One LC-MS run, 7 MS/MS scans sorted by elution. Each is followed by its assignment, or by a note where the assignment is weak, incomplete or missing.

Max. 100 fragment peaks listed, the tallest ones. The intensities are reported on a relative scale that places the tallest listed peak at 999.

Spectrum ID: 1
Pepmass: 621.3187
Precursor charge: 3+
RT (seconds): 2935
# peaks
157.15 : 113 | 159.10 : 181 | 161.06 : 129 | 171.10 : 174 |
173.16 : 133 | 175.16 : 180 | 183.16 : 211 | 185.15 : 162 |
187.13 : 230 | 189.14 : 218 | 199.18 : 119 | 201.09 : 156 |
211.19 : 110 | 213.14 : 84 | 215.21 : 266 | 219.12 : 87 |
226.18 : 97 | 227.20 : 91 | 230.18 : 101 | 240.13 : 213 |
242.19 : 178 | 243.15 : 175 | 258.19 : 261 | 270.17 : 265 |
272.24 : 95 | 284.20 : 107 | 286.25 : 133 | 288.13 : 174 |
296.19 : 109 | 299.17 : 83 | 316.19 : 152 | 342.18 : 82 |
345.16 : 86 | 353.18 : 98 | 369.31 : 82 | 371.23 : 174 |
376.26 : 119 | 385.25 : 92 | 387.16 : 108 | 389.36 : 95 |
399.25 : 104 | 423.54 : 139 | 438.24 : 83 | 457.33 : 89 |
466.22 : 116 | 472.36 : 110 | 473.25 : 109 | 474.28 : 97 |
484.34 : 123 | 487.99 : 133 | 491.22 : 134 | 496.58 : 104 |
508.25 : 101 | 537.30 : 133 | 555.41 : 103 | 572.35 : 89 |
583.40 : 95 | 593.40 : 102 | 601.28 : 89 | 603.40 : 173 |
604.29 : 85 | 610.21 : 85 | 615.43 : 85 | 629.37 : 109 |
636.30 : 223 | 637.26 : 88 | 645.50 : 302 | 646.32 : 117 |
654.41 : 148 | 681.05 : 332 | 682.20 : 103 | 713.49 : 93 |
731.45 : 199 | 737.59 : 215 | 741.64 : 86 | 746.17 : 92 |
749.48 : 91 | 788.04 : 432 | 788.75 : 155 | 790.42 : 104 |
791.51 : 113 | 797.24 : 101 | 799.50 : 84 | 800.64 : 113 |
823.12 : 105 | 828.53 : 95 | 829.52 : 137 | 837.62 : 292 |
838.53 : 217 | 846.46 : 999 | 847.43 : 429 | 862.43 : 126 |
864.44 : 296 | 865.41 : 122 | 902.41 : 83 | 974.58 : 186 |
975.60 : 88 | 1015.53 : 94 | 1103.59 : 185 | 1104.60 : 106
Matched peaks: no assignments
Top hit: no confident match

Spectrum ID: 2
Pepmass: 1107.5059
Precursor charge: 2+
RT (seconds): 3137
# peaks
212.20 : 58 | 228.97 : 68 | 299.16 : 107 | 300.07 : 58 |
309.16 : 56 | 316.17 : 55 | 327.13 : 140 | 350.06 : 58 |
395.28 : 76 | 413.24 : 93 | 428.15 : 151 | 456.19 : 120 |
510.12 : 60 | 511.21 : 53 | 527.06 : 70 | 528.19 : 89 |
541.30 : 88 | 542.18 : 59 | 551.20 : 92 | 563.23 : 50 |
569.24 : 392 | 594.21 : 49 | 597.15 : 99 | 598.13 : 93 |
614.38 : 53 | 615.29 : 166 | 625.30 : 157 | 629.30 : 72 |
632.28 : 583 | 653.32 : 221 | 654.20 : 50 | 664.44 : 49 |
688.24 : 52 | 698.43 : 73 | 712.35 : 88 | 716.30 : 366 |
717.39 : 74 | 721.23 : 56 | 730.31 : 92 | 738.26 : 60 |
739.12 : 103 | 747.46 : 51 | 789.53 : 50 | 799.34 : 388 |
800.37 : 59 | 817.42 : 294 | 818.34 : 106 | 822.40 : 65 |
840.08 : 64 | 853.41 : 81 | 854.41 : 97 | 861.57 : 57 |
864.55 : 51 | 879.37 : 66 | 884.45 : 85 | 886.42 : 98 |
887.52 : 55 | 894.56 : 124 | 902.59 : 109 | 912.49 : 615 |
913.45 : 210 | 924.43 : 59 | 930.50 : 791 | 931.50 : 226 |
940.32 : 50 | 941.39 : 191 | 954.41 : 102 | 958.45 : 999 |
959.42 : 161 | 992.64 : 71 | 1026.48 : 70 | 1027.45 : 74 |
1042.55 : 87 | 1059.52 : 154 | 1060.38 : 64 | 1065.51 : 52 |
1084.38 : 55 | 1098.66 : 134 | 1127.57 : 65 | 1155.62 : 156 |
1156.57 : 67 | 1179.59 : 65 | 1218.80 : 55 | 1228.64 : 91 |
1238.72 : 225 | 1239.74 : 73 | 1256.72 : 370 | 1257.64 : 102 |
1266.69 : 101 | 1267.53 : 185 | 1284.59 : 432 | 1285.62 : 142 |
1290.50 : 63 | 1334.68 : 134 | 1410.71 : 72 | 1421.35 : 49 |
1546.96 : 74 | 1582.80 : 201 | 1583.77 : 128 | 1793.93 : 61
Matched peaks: y3-H2O at 316.17, a5 at 428.15, b5 at 456.19, a6 at 541.30, b6-H2O at 551.20, b6 at 569.24, y6-H2O at 614.38, y6-NH3 at 615.29, y6 at 632.28, b7-H2O at 698.43, b7 at 716.30, b7 isotope at 717.39, y7-NH3 at 730.31, y7 at 747.46, a8 at 789.53, b8-H2O at 799.34, b8 at 817.42, b8 isotope at 818.34, a9 at 902.59, b9-H2O at 912.49, b9-H2O isotope at 913.45, b9 at 930.50, b9 isotope at 931.50, y10-H2O at 940.32, y10-NH3 at 941.39, y10 at 958.45, y10 isotope at 959.42, b10 at 1027.45, y11 at 1059.52, y11 isotope at 1060.38, p-H2O++ at 1098.66, a12 at 1127.57, b12 at 1155.62, b12 isotope at 1156.57, a13 at 1228.64, b13-H2O at 1238.72, b13-H2O isotope at 1239.74, b13 at 1256.72, b13 isotope at 1257.64, y14-NH3 at 1267.53, y14 at 1284.59, y14 isotope at 1285.62, b15 at 1410.71, b17 at 1582.80, b17 isotope at 1583.77, b19 at 1793.93
Top hit: SSSGHLFTLPGATPGGDPNSNNS
How sure: 99%

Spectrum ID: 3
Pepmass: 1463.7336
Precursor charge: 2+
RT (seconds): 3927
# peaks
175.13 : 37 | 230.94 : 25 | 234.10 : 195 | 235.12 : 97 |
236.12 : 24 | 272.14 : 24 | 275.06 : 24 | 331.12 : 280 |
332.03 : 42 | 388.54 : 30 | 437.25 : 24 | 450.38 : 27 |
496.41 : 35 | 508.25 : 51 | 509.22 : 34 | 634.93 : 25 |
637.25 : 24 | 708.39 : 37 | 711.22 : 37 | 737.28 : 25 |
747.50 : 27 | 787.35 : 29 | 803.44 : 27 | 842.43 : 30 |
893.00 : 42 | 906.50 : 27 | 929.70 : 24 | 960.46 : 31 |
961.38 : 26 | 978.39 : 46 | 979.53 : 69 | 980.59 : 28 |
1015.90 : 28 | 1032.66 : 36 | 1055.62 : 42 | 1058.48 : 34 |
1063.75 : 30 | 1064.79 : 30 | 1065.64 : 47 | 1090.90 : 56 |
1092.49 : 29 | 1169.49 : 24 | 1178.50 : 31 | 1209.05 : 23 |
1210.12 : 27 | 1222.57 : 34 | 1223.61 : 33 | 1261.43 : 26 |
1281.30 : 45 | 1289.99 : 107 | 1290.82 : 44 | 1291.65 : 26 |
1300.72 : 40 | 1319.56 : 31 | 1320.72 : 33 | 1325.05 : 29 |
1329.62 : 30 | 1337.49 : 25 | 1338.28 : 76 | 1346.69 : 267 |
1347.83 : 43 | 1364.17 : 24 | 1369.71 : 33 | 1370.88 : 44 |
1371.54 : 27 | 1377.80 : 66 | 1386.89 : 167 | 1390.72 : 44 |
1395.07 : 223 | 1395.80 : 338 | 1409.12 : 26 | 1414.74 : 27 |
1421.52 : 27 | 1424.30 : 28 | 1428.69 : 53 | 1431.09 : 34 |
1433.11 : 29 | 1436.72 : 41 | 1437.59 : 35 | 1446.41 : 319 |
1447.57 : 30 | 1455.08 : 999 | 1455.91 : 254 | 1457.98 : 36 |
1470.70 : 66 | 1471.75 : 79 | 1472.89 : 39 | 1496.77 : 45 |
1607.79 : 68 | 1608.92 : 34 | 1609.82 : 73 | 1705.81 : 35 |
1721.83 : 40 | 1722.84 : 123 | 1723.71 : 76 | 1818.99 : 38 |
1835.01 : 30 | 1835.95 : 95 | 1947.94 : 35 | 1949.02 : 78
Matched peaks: y1 at 175.13, b2 at 235.12, b3-H2O at 331.12, y3 at 508.25, y4 at 637.25, b9-H2O at 960.46, y7 at 979.53, y7 isotope at 980.59, y9 at 1222.57, y21++ at 1289.99, y22++ at 1346.69, y10 at 1369.71, y23++ at 1395.07, p-H2O++ at 1455.08, y11 at 1470.70, y12 at 1607.79, y12 isotope at 1608.92, y13-NH3 at 1705.81, y13 at 1722.84, y13 isotope at 1723.71, b16 at 1818.99, y14 at 1835.95, b17 at 1947.94, y15 at 1949.02
Top hit: HPNGTQETILLN[Deamidated]HTFNETQIEWFR
How sure: 60%
Other possibilities: HPNGTQETILLNHTFN[Deamidated]ETQIEWFR (prob. 20%); HPNGTQETILLNHTFNETQIEWFR isolated at M+1 (prob. 5%)

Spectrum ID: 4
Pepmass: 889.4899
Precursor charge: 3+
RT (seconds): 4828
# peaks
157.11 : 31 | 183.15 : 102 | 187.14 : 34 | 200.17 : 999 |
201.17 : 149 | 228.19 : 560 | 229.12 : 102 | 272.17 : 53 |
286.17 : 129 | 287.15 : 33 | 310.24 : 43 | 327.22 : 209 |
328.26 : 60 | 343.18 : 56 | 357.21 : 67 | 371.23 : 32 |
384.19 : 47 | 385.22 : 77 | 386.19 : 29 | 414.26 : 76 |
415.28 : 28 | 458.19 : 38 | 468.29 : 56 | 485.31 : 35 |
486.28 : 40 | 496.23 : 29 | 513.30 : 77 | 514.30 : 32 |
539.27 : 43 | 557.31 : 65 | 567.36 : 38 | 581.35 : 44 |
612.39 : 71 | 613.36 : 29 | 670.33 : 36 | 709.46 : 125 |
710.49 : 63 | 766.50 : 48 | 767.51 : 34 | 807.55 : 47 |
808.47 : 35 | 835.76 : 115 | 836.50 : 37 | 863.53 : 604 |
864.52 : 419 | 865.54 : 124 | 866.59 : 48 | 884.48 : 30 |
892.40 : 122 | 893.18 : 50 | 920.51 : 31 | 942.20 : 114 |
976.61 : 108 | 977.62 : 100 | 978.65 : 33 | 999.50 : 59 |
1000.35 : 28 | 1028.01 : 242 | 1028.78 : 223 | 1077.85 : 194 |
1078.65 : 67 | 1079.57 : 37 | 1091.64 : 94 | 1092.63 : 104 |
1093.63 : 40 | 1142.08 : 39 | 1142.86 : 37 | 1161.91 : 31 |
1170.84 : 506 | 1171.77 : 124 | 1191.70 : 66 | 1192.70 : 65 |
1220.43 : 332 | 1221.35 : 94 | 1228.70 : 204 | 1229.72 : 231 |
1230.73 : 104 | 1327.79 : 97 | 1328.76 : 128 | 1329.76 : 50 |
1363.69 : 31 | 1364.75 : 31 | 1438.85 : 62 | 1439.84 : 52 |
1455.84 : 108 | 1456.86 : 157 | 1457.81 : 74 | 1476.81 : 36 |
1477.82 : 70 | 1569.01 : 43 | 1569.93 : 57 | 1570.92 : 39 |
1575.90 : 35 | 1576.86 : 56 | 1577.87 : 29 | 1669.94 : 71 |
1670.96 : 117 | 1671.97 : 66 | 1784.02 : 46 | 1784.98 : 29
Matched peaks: a2 at 200.17, b2 at 228.19, b3-NH3 at 310.24, b3 at 327.22, y3 at 357.21, b4 at 384.19, y4 at 414.26, y4 isotope at 415.28, a5 at 485.31, b5-NH3 at 496.23, b5 at 513.30, b5 isotope at 514.30, y7 at 709.46, y7 isotope at 710.49, y8 at 766.50, y16++ at 835.76, y9 at 863.53, y9 isotope at 864.52, y17++ at 892.40, y18++ or b18-H2O++ at 942.20, y10 at 976.61, y19++ at 999.50, y20++ or b20++ at 1028.01, y21++ at 1077.85, y11 at 1091.64, y22++ at 1142.08, y23++ at 1170.84, y24++ at 1220.43, y12 at 1228.70, y13 at 1327.79, b14 at 1438.85, b14 isotope at 1439.84, y14 at 1456.86, y14 isotope at 1457.81, y15 at 1569.93, y15 isotope at 1570.92, b15 at 1575.90, y16 at 1670.96, y16 isotope at 1671.97, y17 at 1784.02, y17 isotope at 1784.98
Top hit: NIVGEVGDVITIQ[Deamidated]VHDIPGPPTGPIK
How sure: 80%

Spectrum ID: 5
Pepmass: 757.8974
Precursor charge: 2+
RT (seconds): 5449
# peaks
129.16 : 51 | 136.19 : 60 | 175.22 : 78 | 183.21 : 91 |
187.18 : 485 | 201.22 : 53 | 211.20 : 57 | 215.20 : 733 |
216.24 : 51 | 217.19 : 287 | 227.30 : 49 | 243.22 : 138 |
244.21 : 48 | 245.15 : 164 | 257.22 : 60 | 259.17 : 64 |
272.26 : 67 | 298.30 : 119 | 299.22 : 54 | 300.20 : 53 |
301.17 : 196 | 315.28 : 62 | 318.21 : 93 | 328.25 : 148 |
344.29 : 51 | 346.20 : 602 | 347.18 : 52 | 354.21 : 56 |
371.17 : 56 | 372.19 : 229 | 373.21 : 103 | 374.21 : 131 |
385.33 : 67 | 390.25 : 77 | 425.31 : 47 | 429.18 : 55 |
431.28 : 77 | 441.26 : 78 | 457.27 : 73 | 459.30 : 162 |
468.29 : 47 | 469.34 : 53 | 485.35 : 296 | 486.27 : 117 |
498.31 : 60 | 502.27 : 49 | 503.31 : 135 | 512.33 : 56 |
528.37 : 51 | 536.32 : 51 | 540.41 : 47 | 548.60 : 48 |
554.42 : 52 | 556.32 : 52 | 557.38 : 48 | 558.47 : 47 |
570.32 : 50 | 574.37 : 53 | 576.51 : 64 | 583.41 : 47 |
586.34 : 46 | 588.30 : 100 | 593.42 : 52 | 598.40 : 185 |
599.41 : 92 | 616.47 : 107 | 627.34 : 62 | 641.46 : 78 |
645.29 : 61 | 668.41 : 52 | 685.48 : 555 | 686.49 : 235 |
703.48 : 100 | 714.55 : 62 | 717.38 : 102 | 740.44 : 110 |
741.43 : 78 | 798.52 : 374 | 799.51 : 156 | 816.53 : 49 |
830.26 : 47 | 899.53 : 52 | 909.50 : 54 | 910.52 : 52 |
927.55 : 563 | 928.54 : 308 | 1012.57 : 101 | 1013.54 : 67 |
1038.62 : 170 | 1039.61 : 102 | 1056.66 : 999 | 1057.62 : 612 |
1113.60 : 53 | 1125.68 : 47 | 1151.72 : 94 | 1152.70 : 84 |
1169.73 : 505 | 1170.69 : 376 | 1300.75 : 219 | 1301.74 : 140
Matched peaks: y1 at 175.22, a2 at 187.18, b2 at 215.20, y2-NH3 at 272.26, a3 at 318.21, b3-H2O at 328.25, b3 at 346.20, y3-H2O at 372.19, y3 at 390.25, a4 at 431.28, b4-H2O at 441.26, b4 at 459.30, y4-H2O at 485.35, y4-H2O isotope at 486.27, y4 at 503.31, b5-H2O at 570.32, b5 at 588.30, y5-H2O at 598.40, y5 at 616.47, y6-NH3 at 668.41, y6 at 685.48, y6 isotope at 686.49, b6 at 717.38, y7 at 798.52, y7 isotope at 799.51, b8 at 899.53, y8-H2O at 909.50, y8 at 927.55, y8 isotope at 928.54, b9 at 1012.57, b9 isotope at 1013.54, y9-H2O at 1038.62, y9 at 1056.66, y9 isotope at 1057.62, b10 at 1125.68, y10-H2O at 1151.72, y10 at 1169.73, y10 isotope at 1170.69, y11 at 1300.75, y11 isotope at 1301.74
Top hit: DVMLEELS[Dehydrated]LLTNR
How sure: 60%
Other possibilities: DVMLEELSLLT[Dehydrated]NR (prob. 25%)

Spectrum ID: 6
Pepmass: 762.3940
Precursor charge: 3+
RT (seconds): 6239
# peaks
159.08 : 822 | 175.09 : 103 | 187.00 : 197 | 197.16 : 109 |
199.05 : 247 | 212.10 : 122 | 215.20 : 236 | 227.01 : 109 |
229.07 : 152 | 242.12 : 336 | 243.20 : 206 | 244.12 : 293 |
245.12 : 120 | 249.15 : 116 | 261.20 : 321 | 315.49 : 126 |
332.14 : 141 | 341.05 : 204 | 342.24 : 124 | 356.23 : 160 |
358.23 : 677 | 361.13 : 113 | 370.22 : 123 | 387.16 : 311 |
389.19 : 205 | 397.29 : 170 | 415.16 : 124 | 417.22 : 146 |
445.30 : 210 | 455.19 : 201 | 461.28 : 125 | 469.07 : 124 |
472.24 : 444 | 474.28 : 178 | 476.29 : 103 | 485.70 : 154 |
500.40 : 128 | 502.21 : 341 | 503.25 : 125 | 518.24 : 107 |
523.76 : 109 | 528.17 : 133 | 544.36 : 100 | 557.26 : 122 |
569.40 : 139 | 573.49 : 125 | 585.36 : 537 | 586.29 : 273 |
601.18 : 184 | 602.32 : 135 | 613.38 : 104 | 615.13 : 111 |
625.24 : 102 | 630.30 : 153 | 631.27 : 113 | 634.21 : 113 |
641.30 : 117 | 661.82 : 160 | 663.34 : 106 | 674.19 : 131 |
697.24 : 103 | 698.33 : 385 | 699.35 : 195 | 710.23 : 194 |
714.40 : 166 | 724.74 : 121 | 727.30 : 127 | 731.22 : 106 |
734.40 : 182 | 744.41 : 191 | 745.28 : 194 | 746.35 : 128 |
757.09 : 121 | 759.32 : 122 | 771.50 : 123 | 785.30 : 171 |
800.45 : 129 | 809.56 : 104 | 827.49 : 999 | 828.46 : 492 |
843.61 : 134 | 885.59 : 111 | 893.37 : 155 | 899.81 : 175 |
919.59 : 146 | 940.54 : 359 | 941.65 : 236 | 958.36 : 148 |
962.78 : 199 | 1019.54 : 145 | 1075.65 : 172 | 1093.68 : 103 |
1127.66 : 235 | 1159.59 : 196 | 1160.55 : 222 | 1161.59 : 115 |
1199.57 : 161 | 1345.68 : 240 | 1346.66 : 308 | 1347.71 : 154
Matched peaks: Imm-W at 159.08, b3 at 242.12, y2-NH3 at 244.12, y2 at 261.20, y3 at 358.23, b4 at 389.19, y4-NH3 at 455.19, y4 at 472.24, a5 at 474.28, b5 at 502.21, b5 isotope at 503.25, y5 at 585.36, y5 isotope at 586.29, b6 at 630.30, y6 at 698.33, y6 isotope at 699.35, b7 at 727.30, y7 at 827.49, y8 at 940.54, y8 isotope at 941.65, b11 at 1159.59, b12 at 1345.68, y11 at 1346.66, y11 isotope at 1347.71
Top hit: GLAFIQD[Dehydrated]PDGYWIEILNPNK
How sure: 60%
Other possibilities: GLAFIQDPD[Dehydrated]GYWIEILNPNK (prob. 25%)

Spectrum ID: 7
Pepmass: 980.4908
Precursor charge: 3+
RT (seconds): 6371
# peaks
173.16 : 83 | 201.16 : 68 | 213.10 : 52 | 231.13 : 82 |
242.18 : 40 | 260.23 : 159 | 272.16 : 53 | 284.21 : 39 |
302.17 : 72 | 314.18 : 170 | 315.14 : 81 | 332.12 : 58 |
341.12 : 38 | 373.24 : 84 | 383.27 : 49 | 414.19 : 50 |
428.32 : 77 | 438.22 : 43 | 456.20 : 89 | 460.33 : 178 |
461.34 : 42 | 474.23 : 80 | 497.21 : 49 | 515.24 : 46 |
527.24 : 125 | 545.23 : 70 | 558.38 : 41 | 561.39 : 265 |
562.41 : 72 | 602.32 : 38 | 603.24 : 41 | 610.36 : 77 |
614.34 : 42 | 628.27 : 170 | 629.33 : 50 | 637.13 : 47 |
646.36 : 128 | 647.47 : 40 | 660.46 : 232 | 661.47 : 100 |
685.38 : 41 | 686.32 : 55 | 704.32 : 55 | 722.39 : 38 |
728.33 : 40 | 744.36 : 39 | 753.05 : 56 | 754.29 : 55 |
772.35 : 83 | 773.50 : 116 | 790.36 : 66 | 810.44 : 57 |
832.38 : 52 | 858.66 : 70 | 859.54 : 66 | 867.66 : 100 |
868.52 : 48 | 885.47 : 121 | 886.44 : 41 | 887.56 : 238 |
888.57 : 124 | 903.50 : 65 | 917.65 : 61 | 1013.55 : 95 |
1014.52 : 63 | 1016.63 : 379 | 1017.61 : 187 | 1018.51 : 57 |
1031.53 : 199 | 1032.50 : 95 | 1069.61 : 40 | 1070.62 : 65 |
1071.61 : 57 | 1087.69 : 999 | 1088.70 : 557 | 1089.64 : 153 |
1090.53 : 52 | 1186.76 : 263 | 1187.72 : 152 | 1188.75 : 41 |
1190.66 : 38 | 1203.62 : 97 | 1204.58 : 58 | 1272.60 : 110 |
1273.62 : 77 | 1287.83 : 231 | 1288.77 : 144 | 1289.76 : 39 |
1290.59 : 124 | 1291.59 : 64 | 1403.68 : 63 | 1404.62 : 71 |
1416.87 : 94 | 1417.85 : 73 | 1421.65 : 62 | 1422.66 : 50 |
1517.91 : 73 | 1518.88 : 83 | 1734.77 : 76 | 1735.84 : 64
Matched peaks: y2-H2O at 242.18, y2 at 260.23, b3 at 272.16, b4-H2O at 341.12, y3 at 373.24, b5-H2O at 456.20, y4 at 460.33, y4 isotope at 461.34, b5 at 474.23, b6-H2O at 527.24, b6 at 545.23, y5 at 561.39, y5 isotope at 562.41, b7-H2O at 628.27, b7-H2O isotope at 629.33, b7 at 646.36, b7 isotope at 647.47, y6 at 660.46, y6 isotope at 661.47, b8-H2O at 685.38, b9-H2O at 772.35, y7 at 773.50, b9 at 790.36, b10-H2O at 885.47, b10-H2O isotope at 886.44, y8 at 887.56, y8 isotope at 888.57, b10 at 903.50, b11-H2O at 1013.55, y9 at 1016.63, y9 isotope at 1017.61, b11 at 1031.53, b11 isotope at 1032.50, y10-H2O at 1069.61, y10 at 1087.69, y10 isotope at 1088.70, y11 at 1186.76, y11 isotope at 1187.72, b13 at 1203.62, b13 isotope at 1204.58, b14-H2O at 1272.60, y12 at 1287.83, y12 isotope at 1288.77, b14 at 1290.59, b14 isotope at 1291.59, b15-H2O at 1403.68, y13 at 1416.87, y13 isotope at 1417.85, b15 at 1421.65, b15 isotope at 1422.66, y14 at 1517.91, y14 isotope at 1518.88, b18-H2O at 1734.77, b18-H2O isotope at 1735.84
Top hit: LGTSDATGSLQGDSMTETVAENIVTSILK isolated at M+1
How sure: 85%

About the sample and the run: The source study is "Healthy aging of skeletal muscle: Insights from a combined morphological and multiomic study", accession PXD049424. This sample is of Homo sapiens origin. The sample: material: skeletal muscle biopsy; clinical group: healthy (no neuromuscular disorder); extract: whole tissue protein lysate, tryptic digest. The proteins had been digested by trypsin. Note that the data were acquired on Orbitrap Fusion Lumos with HCD fragmentation. The fragment scans are low resolution (about ±0.5 m/z).